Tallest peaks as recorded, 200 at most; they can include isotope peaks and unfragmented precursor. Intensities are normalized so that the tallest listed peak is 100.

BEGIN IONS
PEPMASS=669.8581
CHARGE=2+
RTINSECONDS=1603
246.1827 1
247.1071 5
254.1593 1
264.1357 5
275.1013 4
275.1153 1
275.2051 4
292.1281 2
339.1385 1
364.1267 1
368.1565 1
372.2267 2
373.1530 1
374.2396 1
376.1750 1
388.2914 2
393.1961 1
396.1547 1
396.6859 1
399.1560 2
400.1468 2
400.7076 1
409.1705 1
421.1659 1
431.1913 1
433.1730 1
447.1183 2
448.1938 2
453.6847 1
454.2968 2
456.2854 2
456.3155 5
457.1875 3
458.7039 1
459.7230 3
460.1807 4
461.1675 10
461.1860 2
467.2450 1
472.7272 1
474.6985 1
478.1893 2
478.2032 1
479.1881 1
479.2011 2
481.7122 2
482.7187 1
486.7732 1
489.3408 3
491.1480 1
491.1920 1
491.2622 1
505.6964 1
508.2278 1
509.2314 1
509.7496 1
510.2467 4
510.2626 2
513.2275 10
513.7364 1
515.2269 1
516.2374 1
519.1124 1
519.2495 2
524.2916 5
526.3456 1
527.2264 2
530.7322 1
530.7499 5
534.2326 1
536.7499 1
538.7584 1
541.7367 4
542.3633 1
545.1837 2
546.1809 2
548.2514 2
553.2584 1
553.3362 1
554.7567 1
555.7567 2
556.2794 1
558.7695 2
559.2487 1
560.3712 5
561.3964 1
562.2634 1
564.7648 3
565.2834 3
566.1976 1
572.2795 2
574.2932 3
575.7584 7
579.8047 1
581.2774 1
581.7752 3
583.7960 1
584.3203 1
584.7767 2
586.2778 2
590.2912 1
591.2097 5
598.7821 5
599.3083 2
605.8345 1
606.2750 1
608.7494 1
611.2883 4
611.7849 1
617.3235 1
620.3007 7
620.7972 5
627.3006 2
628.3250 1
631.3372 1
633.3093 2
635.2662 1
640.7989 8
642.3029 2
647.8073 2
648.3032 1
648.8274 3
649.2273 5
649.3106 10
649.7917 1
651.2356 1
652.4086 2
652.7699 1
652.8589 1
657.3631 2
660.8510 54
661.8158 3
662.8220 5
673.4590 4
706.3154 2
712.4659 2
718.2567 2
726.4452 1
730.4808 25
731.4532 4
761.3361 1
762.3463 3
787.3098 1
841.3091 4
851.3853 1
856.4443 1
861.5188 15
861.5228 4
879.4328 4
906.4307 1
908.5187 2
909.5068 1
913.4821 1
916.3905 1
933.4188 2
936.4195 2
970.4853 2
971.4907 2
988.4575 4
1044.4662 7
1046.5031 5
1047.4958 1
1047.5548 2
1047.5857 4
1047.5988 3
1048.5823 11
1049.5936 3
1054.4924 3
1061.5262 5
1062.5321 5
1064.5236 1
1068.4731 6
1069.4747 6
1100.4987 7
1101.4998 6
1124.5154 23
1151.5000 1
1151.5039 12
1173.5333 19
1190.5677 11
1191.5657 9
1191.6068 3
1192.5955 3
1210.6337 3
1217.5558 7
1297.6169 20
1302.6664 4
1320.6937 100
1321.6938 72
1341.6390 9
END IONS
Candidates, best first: {"QYGEMGLATLKK": 0.99}
Modifications: none | Error: +0.2 ppm | Matched intensity: 21% | Cleavages seen: 10 of 11 | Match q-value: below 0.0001 | Protein: Myo-inositol catabolism protein IolE (iolE, A0A0H3C7Q5) | Protein's organism: Caulobacter vibrioides
Peak labels:
  275.2051 y2
  388.2914 y3
  489.3408 y4
  560.3712 y5
  673.4590 y6
  730.4808 y7
  861.5228 y8
  1047.5857 y10
  524.2916 y10 2+
  1210.6337 y11
  605.8345 y11 2+
  292.1281 b2
  478.1893 b4
  1064.5236 b10
  1192.5955 b11
  542.3633 y5-H2O
  712.4659 y7-H2O
  486.7732 y9-H2O 2+
  275.1013 b2-NH3
  460.1807 b4-H2O
  461.1675 b4-NH3
  591.2097 b5-H2O
  649.2273 b6-NH3
  761.3361 b7-H2O
  933.4188 b9-H2O
  1046.5031 b10-H2O
  264.1357 a2
  660.8510 precursor-H2O 2+
  431.1913 EMGL internal
  461.1860 b4-H2O isotope

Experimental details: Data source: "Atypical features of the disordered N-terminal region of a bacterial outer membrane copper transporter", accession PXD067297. Source organism: Caulobacter vibrioides NA1000. Conditions of this sample: strain: NA1000; medium: PYE. Proteolytic enzyme: trypsin. MS used: timsTOF Pro.